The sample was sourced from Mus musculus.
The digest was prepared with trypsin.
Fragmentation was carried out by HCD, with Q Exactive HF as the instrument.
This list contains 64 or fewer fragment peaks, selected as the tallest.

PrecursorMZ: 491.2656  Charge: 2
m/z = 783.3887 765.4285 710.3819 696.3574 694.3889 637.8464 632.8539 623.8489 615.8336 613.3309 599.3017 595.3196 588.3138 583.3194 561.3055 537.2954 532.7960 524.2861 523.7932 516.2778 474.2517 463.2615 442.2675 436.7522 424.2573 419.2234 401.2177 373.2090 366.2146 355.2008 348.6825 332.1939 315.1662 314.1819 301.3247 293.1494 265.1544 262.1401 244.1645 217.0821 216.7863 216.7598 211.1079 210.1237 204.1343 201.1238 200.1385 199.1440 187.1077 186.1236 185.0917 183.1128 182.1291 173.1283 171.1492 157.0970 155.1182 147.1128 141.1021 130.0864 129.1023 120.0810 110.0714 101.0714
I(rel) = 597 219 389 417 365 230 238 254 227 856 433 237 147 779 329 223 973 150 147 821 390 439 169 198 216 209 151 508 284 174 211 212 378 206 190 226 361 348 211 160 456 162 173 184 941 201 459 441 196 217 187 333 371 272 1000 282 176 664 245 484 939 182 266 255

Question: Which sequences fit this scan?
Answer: VVSPPEPEK (confidence 99%)

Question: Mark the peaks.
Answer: 171.1492 a2, 129.1023 y1-H2O, 147.1128 y1, 783.3887 y7, 373.2090 y3, 130.0864 y1-NH3, 199.1440 b2, 599.3017 y5, 696.3574 y6, 348.6825 y6 2+, 355.2008 y3-H2O

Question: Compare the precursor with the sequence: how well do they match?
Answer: m/z (calc) = 491.2662; error = -1.2 ppm.

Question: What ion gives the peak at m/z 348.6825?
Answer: Ion: y6 2+. m/z: 348.6825. Corresponds to the last 6 residues (PPEPEK), charge 2+.

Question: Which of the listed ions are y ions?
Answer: y1, y3, y5, y6 and y7.

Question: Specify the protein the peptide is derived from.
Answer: Cell cycle and apoptosis regulator protein 2 (Ccar2, Q8VDP4), residues 566 to 574.